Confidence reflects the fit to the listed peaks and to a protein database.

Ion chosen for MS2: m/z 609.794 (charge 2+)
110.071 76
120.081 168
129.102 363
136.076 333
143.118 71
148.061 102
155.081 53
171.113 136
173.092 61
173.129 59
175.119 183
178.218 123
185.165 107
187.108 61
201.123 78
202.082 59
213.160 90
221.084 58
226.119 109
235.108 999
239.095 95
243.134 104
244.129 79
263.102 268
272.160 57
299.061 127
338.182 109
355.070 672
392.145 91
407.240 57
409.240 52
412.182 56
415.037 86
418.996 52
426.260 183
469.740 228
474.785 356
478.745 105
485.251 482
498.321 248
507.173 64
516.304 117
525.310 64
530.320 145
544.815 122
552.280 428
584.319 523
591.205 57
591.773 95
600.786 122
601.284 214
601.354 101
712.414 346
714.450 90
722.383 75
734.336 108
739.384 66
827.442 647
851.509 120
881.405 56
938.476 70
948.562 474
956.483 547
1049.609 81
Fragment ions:
ion	m/z
imm. F	120.081
imm. Y	136.076
y1	175.119
a2	235.108
DK internal	244.129
b2	263.102
y2	338.182
b3	392.145
y7-H2O++	469.740
y7++	478.745
y3	485.251
b4	507.173
y8++	552.280
y4	584.319
parent-H2O++	600.786
parent-NH3++	601.284
y5	712.414
b6	734.336
y6	827.442
b7	881.405
y7-H2O	938.476
y7	956.483
Rank 1: DFEDKVFYR (99%)
Molecular formula: C57H79N13O17; Share of listed intensity explained: 54%; Cleavages seen: 8 of 8; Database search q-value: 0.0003; Protein's organism: Homo sapiens; Neutral mass: 1217.573 Da

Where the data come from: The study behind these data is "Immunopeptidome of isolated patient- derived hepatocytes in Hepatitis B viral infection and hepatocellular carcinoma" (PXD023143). This one is from Homo sapiens. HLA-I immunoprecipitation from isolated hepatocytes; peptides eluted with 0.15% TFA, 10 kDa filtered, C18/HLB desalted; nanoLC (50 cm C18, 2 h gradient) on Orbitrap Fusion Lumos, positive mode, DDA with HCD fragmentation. Sample preparation did not include digestion with a protease. Acquired on Orbitrap Fusion Lumos with HCD.